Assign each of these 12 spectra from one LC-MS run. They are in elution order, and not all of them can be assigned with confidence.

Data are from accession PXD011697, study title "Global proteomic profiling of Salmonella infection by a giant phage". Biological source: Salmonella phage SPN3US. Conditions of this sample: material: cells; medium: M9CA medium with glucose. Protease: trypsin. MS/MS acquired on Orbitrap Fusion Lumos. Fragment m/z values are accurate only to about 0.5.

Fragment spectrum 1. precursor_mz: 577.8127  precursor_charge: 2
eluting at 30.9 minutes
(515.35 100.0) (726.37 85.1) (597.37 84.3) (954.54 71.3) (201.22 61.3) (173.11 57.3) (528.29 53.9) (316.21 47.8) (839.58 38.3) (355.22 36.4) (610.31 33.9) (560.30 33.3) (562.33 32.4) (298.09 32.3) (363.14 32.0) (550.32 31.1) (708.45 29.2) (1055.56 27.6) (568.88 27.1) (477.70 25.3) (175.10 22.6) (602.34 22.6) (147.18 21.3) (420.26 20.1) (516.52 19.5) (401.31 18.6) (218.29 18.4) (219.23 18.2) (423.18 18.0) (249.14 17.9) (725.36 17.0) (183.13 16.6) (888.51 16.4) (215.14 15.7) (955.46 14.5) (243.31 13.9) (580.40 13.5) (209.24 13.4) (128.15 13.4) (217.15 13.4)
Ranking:
#1 VTDIEGK[Carbamidomethyl]HAK [70%]
Fragment assignments:
| m/z | ion |
|---|---|
| 147.18 | y1 |
| 218.29 | y2 |
| 355.22 | y3 |
| 597.37 | y5 |
| 726.37 | y6 |
| 839.58 | y7 |
| 420.26 | y7^2+ |
| 954.54 | y8 |
| 477.70 | y8^2+ |
| 1055.56 | y9 |
| 528.29 | y9^2+ |
| 201.22 | b2 |
| 316.21 | b3 |
| 580.40 | y5-NH3 |
| 708.45 | y6-H2O |
| 183.13 | b2-H2O |
| 298.09 | b3-H2O |
| 173.11 | a2 |
| 401.31 | a4 |
| 568.88 | parent-H2O^2+ |
| 955.46 | y8 M+1 |

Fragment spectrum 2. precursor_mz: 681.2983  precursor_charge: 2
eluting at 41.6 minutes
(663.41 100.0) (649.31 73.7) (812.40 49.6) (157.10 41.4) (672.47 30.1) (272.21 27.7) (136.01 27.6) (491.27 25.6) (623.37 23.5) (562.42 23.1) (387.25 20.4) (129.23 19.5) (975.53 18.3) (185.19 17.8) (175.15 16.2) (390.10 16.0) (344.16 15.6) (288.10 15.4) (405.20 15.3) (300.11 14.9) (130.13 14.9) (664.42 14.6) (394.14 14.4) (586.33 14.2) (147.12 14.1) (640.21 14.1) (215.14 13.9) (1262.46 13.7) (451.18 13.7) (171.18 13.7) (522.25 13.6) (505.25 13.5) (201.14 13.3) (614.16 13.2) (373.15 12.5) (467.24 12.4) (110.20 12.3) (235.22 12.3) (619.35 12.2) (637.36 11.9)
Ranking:
#1 VGDDYYSATQN[Deamidated]K [85%]
#2 VGDDYYSATQ[Deamidated]NK [15%]
Too few site-determining ions to place the modification firmly.
PTMs: deamidation on N11
Chemical formula: C58H84N14O24
Calculated monoisotopic mass: 1360.5783 Da
Error: +2.8 ppm
Cleavages seen: 10 of 11
Stretches of unproven order: Q10-N11
Fragment assignments (first sequence):
| m/z | ion |
|---|---|
| 147.12 | y1 |
| 390.10 | y3 |
| 491.27 | y4 |
| 562.42 | y5 |
| 649.31 | y6 |
| 812.40 | y7 |
| 975.53 | y8 |
| 1262.46 | y11 |
| 157.10 | b2 |
| 272.21 | b3 |
| 387.25 | b4 |
| 373.15 | y3-NH3 |
| 522.25 | a5 |
| 129.23 | a2 or y1-H2O |
| 672.47 | parent-H2O^2+ |
| 136.01 | immonium Y |

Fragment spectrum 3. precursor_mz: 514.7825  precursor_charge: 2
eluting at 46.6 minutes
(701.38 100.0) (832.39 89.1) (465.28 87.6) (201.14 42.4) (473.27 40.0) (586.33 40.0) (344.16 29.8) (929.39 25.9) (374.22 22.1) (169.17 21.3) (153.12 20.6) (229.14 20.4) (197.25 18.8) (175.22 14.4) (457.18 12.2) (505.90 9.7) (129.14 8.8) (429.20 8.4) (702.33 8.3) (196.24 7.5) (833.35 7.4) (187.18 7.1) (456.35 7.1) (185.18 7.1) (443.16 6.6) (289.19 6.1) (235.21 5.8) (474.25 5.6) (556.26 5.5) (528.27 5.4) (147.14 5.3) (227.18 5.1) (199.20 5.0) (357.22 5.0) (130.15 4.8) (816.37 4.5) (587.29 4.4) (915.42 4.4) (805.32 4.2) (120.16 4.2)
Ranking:
#1 VPMN[Deamidated]IVAQR [99%]
PTMs: deamidation on N4
Chemical formula: C44H77N13O13S
Calculated monoisotopic mass: 1027.5485 Da
Error: +1.9 ppm
Cleavages seen: 7 of 8
Stretches of unproven order: A7-Q8
Fragment assignments:
| m/z | ion |
|---|---|
| 175.22 | y1 |
| 374.22 | y3 |
| 473.27 | y4 |
| 586.33 | y5 |
| 701.38 | y6 |
| 832.39 | y7 |
| 929.39 | y8 |
| 465.28 | y8^2+ |
| 197.25 | b2 |
| 443.16 | b4 |
| 556.26 | b5 |
| 357.22 | y3-NH3 |
| 169.17 | a2 |
| 528.27 | a5 |
| 505.90 | parent-H2O^2+ |
| 474.25 | y4 M+1 |
| 587.29 | y5 M+1 |
| 702.33 | y6 M+1 |
| 833.35 | y7 M+1 |

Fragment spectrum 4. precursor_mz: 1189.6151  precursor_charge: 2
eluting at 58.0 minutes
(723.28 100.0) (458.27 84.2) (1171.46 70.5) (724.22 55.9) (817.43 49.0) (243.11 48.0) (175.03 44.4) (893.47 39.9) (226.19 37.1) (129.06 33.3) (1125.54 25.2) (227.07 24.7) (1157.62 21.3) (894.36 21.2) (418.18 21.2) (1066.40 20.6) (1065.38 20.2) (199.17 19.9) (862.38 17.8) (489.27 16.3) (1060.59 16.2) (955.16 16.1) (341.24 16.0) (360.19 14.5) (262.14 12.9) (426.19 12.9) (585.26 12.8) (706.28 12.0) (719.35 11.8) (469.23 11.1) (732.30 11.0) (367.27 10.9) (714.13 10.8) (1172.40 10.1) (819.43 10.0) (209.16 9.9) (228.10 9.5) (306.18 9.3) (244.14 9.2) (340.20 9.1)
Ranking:
#1 ILNKPMNM[Oxidation]QLLGDAVPHAGGER via the M+1 peak [50%]
#2 ILNKPM[Oxidation]NMQLLGDAVPHAGGER via the M+1 peak [40%]
Too few site-determining ions to place the modification firmly.
Fragment assignments (first sequence):
| m/z | ion |
|---|---|
| 175.03 | y1 |
| 418.18 | y4 |
| 489.27 | y5 |
| 723.28 | y7 |
| 893.47 | y9 |
| 1065.38 | y11 |
| 955.16 | y18^2+ |
| 341.24 | b3 |
| 469.23 | b4 |
| 706.28 | y7-NH3 |
| 209.16 | b2-H2O |
| 199.17 | a2 |
| 724.22 | y7 M+1 |
| 894.36 | y9 M+1 |

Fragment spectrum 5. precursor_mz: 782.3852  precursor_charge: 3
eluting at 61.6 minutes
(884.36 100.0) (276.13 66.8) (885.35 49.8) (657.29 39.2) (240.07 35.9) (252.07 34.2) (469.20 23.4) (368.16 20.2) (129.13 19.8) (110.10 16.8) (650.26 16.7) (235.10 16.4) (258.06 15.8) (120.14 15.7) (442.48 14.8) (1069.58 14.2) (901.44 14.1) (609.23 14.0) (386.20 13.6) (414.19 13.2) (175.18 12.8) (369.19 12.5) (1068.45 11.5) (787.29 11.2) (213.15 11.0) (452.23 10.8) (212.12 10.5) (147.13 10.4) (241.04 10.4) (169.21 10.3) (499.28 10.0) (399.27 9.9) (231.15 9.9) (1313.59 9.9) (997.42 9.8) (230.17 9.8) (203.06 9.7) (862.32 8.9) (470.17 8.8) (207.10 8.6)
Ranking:
#1 EQQTSTFLGN[Deamidated]GIAIPHGTTDTR [75%]
Fragment assignments:
| m/z | ion |
|---|---|
| 175.18 | y1 |
| 276.13 | y2 |
| 650.26 | y6 |
| 787.29 | y7 |
| 884.36 | y8 |
| 997.42 | y9 |
| 499.28 | y9^2+ |
| 1068.45 | y10 |
| 452.23 | y13^3+ |
| 258.06 | b2 |
| 386.20 | b3 |
| 240.07 | b2-H2O |
| 368.16 | b3-H2O |
| 469.20 | b4-H2O |
| 657.29 | b6-H2O |
| 110.10 | immonium H |
| 120.14 | immonium F |
| 885.35 | y8 M+1 |

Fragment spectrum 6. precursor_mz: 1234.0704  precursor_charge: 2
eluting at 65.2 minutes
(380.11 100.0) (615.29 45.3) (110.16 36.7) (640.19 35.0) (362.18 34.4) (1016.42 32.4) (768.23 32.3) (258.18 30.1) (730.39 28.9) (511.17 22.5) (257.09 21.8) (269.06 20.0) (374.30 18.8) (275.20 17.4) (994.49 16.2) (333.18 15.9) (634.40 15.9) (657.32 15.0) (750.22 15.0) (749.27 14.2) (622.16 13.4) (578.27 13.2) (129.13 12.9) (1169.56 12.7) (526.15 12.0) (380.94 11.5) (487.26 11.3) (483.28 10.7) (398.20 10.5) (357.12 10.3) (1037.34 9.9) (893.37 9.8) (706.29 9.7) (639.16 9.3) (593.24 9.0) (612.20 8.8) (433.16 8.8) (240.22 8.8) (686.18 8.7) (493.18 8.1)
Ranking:
#1 ELHMEQPGDYC[Carbamidomethyl]ITYN[Deamidated]GALVQK [99%]
PTMs: carbamidomethylation on C11 and deamidation on N15
Chemical formula: C107H163N27O36S2
Calculated monoisotopic mass: 2466.1195 Da
Error: +2.7 ppm
Cleavages seen: 14 of 20
Stretches of unproven order: L2-H3, P7-D9, C11-I12, G16-A17, Q20-K21
Fragment assignments:
| m/z | ion |
|---|---|
| 275.20 | y2 |
| 374.30 | y3 |
| 487.26 | y4 |
| 615.29 | y6 |
| 730.39 | y7 |
| 893.37 | y8 |
| 994.49 | y9 |
| 634.40 | y11^2+ |
| 1169.56 | y20^2+ |
| 380.11 | b3 |
| 511.17 | b4 |
| 640.19 | b5 |
| 768.23 | b6 |
| 1037.34 | b9 |
| 257.09 | y2-H2O |
| 357.12 | y3-NH3 |
| 362.18 | b3-H2O |
| 493.18 | b4-H2O |
| 622.16 | b5-H2O |
| 750.22 | b6-H2O |
| 483.28 | a4 |
| 612.20 | a5 |
| 110.16 | immonium H |
| 380.94 | b3 M+1 |

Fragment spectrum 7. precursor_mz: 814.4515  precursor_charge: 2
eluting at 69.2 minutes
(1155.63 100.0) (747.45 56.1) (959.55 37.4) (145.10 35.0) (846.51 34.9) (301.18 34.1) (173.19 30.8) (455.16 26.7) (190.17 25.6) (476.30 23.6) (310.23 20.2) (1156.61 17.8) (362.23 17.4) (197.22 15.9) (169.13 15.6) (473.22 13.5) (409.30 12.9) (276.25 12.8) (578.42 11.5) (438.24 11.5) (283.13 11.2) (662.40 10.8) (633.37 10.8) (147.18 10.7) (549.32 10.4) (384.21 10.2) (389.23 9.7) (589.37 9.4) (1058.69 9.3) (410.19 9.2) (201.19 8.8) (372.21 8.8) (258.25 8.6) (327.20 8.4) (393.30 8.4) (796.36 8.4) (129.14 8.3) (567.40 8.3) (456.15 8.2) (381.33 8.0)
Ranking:
#1 TAN[Deamidated]GQPVLVGTISIEK [90%]
#2 TANGQ[Deamidated]PVLVGTISIEK [5%]
Too few site-determining ions to place the modification firmly.
PTMs: deamidation on N3
Chemical formula: C71H122N18O25
Calculated monoisotopic mass: 1626.8829 Da
Error: +3.4 ppm
Cleavages seen: 11 of 15
Stretches of unproven order: T1-A2, N3-Q5, G10-T11
Fragment assignments (first sequence):
| m/z | ion |
|---|---|
| 147.18 | y1 |
| 276.25 | y2 |
| 389.23 | y3 |
| 476.30 | y4 |
| 589.37 | y5 |
| 747.45 | y7 |
| 846.51 | y8 |
| 959.55 | y9 |
| 1058.69 | y10 |
| 1155.63 | y11 |
| 578.42 | y11^2+ |
| 173.19 | b2 |
| 473.22 | b5 |
| 129.14 | y1-H2O |
| 258.25 | y2-H2O |
| 372.21 | y3-NH3 |
| 633.37 | y12-H2O^2+ |
| 327.20 | b4-H2O |
| 455.16 | b5-H2O |
| 145.10 | a2 |
| 1156.61 | y11 M+1 |

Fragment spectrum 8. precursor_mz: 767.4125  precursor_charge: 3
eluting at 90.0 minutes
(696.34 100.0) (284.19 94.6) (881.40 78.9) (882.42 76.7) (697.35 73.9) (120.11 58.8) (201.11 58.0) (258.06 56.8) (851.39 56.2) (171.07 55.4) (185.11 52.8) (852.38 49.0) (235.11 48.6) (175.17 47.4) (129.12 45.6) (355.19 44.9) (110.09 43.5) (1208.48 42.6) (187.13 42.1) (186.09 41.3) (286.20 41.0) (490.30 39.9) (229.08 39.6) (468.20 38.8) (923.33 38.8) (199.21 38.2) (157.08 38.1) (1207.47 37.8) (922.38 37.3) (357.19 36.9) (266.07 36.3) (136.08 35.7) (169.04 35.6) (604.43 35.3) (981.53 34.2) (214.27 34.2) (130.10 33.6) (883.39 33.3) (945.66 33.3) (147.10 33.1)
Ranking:
#1 [Acetyl]-TNVPHIFAIGDIVGQPMLAHK [75%]
Fragment assignments:
| m/z | ion |
|---|---|
| 147.10 | y1 |
| 284.19 | y2 |
| 355.19 | y3 |
| 468.20 | y4 |
| 696.34 | y6 |
| 881.40 | y8 |
| 1208.48 | y11 |
| 258.06 | b2 |
| 357.19 | b3 |
| 922.38 | b8 |
| 1207.47 | b11 |
| 604.43 | b11^2+ |
| 266.07 | y2-H2O |
| 851.39 | b7 or b16^2+ |
| 110.09 | immonium H |
| 120.11 | immonium F |

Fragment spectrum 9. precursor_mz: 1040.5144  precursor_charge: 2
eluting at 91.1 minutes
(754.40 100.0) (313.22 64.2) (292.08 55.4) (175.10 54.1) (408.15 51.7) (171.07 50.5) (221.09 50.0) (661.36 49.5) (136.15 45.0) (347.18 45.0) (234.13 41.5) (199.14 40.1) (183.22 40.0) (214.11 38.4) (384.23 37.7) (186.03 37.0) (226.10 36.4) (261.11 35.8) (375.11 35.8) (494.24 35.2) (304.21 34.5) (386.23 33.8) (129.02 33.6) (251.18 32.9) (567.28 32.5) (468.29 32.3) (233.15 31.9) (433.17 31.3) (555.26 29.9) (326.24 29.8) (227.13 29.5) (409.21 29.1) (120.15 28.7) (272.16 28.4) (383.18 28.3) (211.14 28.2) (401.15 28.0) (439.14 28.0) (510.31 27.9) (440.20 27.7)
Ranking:
#1 GYAVM[Oxidation]AN[Deamidated]GGFLIDPYFISK [60%]
#2 GYAVM[Oxidation]ANGGFLIDPYFISK via the M+1 peak [5%]
A deamidated peptide is hard to tell from a heavier isotope of the unmodified one.
Fragment assignments (first sequence):
| m/z | ion |
|---|---|
| 234.13 | y2 |
| 347.18 | y3 |
| 494.24 | y4 |
| 754.40 | y6 |
| 221.09 | b2 |
| 292.08 | b3 |
| 510.31 | a5 |
| 120.15 | immonium F |
| 136.15 | immonium Y |

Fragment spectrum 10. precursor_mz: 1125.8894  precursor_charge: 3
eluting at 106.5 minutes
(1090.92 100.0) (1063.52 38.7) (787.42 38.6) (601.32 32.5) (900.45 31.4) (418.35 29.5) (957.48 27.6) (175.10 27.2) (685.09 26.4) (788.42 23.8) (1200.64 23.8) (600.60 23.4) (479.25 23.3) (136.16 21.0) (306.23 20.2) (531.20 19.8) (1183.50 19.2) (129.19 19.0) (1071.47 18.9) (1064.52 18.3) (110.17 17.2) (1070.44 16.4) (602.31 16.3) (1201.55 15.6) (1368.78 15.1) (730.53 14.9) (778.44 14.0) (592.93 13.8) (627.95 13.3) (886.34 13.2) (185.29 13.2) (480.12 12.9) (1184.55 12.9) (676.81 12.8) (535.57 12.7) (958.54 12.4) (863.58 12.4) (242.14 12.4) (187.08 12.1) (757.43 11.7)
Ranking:
#1 AEDREAVEALLAQYGLADC[Carbamidomethyl]VHYLGQALAGDR via the M+1 peak [90%]
PTMs: carbamidomethylation on C19
Chemical formula: C145H228N42O49S
Calculated monoisotopic mass: 3373.6361 Da
Cleavages seen: 7 of 30
Stretches of unproven order: A1-E5, A6-V20, Y22-L23, G24-Q25, L27-D30
Fragment assignments:
| m/z | ion |
|---|---|
| 175.10 | y1 |
| 531.20 | y5 |
| 602.31 | y6 |
| 787.42 | y8 |
| 1063.52 | y10 |
| 1200.64 | y11 |
| 601.32 | b5 |
| 863.58 | b23^3+ |
| 1183.50 | y11-NH3 |
| 730.53 | y7 or y13^2+ |
| 900.45 | y9 or b8 |
| 110.17 | immonium H |
| 136.16 | immonium Y |
| 788.42 | y8 M+1 |
| 1064.52 | y10 M+1 |
| 1184.55 | y11-NH3 M+1 |
| 1201.55 | y11 M+1 |

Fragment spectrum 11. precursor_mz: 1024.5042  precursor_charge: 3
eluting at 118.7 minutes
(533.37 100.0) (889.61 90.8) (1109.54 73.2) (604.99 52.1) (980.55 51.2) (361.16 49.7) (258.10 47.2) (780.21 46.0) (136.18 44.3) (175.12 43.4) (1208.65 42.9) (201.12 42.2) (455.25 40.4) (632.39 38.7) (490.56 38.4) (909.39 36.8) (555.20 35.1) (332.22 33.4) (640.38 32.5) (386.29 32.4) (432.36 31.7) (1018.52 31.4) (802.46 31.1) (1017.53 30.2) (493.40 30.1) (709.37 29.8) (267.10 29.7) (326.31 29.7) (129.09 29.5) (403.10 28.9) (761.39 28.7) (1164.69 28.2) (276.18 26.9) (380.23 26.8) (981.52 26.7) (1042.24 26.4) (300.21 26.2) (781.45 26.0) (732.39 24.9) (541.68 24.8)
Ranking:
#1 HEIISEAEAEVAEIQEQFQSGLVTAGER via the M+1 peak [85%]
PTMs: none
Chemical formula: C131H208N36O49
Calculated monoisotopic mass: 3069.4891 Da
Cleavages seen: 19 of 27
Stretches of unproven order: H1-E2, S5-E6, A7-E8, E13-I14, Q15-Q17, G21-L22, G26-E27
Fragment assignments:
| m/z | ion |
|---|---|
| 175.12 | y1 |
| 361.16 | y3 |
| 432.36 | y4 |
| 533.37 | y5 |
| 632.39 | y6 |
| 802.46 | y8 |
| 889.61 | y9 |
| 1017.53 | y10 |
| 1164.69 | y11 |
| 267.10 | b2 |
| 380.23 | b3 |
| 493.40 | b4 |
| 709.37 | b6 |
| 909.39 | b8 |
| 455.25 | b8^2+ |
| 980.55 | b9 |
| 1109.54 | b10 |
| 555.20 | b10^2+ |
| 1208.65 | b11 |
| 604.99 | b11^2+ |
| 640.38 | b12^2+ |
| 761.39 | b14^2+ |
| 1018.52 | parent-H2O^3+ |

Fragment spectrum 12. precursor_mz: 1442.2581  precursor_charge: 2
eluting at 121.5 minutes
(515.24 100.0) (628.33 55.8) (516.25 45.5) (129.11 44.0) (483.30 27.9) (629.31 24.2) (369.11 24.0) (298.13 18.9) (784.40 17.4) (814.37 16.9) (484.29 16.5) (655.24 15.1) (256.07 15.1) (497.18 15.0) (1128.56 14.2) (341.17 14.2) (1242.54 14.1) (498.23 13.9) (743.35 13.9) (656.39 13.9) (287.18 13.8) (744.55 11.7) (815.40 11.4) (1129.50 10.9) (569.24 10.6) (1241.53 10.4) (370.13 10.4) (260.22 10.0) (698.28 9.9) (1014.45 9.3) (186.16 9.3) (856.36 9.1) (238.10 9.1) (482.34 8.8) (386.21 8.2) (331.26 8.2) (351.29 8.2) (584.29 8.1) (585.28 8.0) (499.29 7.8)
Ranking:
#1 TGKPVTAEAENAADWVLNSLADLPSAIK via the M+2 peak [99%]
PTMs: none
Chemical formula: C127H205N33O43
Calculated monoisotopic mass: 2880.4869 Da
Cleavages seen: 14 of 27
Stretches of unproven order: T1-K3, P4-V5, A9-V16, S19-L20, P24-S25, I27-K28
Fragment assignments:
| m/z | ion |
|---|---|
| 260.22 | y2 |
| 331.26 | y3 |
| 515.24 | y5 |
| 628.33 | y6 |
| 743.35 | y7 |
| 814.37 | y8 |
| 1014.45 | y10 |
| 1128.56 | y11 |
| 1241.53 | y12 |
| 287.18 | b3 |
| 483.30 | b5 |
| 584.29 | b6 |
| 655.24 | b7 |
| 784.40 | b8 |
| 129.11 | y1-H2O |
| 497.18 | y5-H2O |
| 516.25 | y5 M+1 |
| 629.31 | y6 M+1 |
| 815.40 | y8 M+1 |
| 1129.50 | y11 M+1 |